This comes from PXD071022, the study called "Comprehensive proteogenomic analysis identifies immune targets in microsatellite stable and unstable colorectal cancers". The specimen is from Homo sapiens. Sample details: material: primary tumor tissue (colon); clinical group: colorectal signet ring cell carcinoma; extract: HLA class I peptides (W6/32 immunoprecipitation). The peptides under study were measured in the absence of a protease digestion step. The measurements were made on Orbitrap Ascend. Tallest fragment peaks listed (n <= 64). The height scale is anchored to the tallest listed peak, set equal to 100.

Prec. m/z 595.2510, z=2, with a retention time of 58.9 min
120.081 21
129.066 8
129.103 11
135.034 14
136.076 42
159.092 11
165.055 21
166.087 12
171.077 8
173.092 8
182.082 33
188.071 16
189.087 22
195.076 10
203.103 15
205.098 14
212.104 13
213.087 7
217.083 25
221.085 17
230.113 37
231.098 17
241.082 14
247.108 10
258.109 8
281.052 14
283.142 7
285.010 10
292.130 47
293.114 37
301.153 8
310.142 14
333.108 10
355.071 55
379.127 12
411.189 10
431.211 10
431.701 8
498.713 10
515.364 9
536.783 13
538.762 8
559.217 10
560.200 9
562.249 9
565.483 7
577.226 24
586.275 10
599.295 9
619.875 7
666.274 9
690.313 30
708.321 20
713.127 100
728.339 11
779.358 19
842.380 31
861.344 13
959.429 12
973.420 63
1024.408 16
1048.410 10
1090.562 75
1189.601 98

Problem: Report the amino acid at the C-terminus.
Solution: Phenylalanine (F).

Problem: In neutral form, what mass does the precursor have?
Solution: Neutral mass = 2 × (m/z − 1.00728) = 1188.487 Da.

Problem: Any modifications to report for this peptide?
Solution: Nope.

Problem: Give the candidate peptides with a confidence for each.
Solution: SEMNERNYF, probability 0.99

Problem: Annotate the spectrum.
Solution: 166.087: y1, 599.295: y4, 728.339: y5, 842.380: y6, 973.420: y7, 217.083: b2, 861.344: b7, 1024.408: b8, 189.087: a2, 120.081: Imm-F, 136.076: Imm-Y

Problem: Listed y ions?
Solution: y1, y4, y5, y6 and y7.

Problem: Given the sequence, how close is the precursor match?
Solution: The theoretical value, m/z 595.2508, yields a relative error of +0.4 ppm.

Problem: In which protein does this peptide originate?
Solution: Procollagen-lysine,2-oxoglutarate 5-dioxygenase 2 (PLOD2, O00469), residues 474 to 482.

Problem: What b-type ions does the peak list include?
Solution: b2, b7 and b8.